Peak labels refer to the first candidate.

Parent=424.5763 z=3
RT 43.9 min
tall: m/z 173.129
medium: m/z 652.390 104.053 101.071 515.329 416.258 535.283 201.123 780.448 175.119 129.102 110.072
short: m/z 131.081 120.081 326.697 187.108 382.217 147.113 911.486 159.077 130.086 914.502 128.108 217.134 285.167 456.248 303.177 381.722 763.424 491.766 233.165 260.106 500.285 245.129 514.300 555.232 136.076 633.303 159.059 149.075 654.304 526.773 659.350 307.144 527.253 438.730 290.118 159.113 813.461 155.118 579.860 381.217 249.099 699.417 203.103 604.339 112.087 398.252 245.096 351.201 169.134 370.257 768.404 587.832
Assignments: y1 +K (147.11), y6 (699.42), y7 +N (813.46), y8 +T (914.50), y9 2+ +I (514.30), y10 2+ +F (587.83), b2 +PF (245.13), y1-H2O (129.10), y1-NH3 (130.09), a2 (217.13), immonium R-NH3 (112.09), immonium F (120.08)
Proposed sequence: PFITNPRAVEK
Probability correct: 90%
Close rivals: n/a
Modified residues: none; Formula: C58H94N16O16; Intensity explained: 13%; Cleavages seen: 6 of 10; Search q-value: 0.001; Organism: Mus musculus; Observed mass: 1270.707 Da

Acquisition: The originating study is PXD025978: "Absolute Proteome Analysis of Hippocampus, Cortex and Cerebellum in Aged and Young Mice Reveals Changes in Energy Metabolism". The biological material was derived from Mus musculus. Experimental condition: strain: C57BL/10J; extract: SDS lysate, MED FASP LysC and trypsin digest. Enzymatic digestion was performed using trypsin. Acquisition: HCD on Q Exactive HF.